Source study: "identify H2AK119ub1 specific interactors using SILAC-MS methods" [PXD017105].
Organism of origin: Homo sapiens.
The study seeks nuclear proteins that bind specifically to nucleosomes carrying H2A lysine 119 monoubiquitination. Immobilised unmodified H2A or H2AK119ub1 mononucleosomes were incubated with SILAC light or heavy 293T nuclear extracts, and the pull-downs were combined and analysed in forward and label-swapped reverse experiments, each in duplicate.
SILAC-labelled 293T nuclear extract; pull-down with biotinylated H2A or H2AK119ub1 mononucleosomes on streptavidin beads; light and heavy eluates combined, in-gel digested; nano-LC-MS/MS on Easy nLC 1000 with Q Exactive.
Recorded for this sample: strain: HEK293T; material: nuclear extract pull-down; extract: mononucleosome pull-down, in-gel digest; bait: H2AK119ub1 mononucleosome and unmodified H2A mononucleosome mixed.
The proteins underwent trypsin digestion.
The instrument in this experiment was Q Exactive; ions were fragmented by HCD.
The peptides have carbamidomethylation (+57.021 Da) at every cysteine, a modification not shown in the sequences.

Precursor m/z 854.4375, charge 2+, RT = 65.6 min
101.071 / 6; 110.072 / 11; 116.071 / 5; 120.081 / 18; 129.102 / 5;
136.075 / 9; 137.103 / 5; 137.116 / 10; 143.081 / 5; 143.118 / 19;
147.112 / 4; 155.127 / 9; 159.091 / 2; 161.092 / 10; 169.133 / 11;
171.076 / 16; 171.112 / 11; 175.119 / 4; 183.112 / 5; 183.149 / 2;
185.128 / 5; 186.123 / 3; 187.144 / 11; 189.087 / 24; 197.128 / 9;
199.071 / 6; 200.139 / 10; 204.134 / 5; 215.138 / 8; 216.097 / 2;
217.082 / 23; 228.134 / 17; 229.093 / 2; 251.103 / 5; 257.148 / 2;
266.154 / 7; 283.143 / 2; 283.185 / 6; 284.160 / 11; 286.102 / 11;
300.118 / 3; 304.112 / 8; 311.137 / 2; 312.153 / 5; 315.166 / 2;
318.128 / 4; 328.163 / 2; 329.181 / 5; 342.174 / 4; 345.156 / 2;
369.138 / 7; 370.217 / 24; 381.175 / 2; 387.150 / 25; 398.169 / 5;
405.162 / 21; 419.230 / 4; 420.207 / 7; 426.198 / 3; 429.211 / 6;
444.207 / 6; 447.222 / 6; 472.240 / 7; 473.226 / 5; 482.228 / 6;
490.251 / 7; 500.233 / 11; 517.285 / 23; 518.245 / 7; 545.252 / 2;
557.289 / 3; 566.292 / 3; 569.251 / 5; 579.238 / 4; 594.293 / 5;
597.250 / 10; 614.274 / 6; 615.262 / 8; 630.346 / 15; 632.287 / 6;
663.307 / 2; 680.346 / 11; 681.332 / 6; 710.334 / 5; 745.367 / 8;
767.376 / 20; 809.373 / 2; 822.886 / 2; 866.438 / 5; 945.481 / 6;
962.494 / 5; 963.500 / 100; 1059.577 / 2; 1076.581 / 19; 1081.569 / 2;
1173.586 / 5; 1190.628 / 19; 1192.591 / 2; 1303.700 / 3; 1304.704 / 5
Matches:
#1 STDTLNLPVSYFSQK[+8.0142] | almost certain, 99%
Matched intensity: 72% | Backbone bonds with an ion: 13 of 14 | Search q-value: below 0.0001 | Protein match: Jerky protein homolog-like (JRKL, Q9Y4A0) | Protein positions: 239-253 | Species: Homo sapiens | Observed mass: 1706.860 Da | Order not shown by the fragments: S1-T2
Assignments:
m/z 155.127: y1
m/z 283.185: y2
m/z 370.217: y3
m/z 517.285: y4
m/z 680.346: y5
m/z 767.376: y6
m/z 866.438: y7
m/z 963.500: y8
m/z 1076.581: y9
m/z 1190.628: y10
m/z 1303.700: y11
m/z 189.087: b2
m/z 304.112: b3
m/z 405.162: b4
m/z 518.245: b5
m/z 632.287: b6
m/z 745.367: b7
m/z 137.116: y1-H2O
m/z 945.481: y8-H2O
m/z 171.076: b2-H2O
m/z 286.102: b3-H2O
m/z 387.150: b4-H2O
m/z 500.233: b5-H2O
m/z 614.274: b6-H2O
m/z 615.262: b6-NH3
m/z 1173.586: b11-H2O
m/z 161.092: a2
m/z 490.251: a5
m/z 169.133: internal PV-CO
m/z 187.144: internal TL-CO
m/z 197.128: internal PV
m/z 199.071: internal TD-H2O
m/z 200.139: internal LN-CO
m/z 215.138: internal TL
m/z 216.097: internal SQ
m/z 217.082: internal TD
m/z 228.134: internal LN
m/z 251.103: internal SY
m/z 283.143: internal YF-CO
m/z 284.160: internal PVS
m/z 300.118: internal TDT-H2O
m/z 311.137: internal YF
m/z 318.128: internal TDT
m/z 329.181: internal TLN
m/z 398.169: internal SYF
m/z 444.207: internal DTLN
m/z 447.222: internal PVSY
m/z 594.293: internal PVSYF
m/z 101.071: Q immonium
m/z 120.081: F immonium
m/z 136.075: Y immonium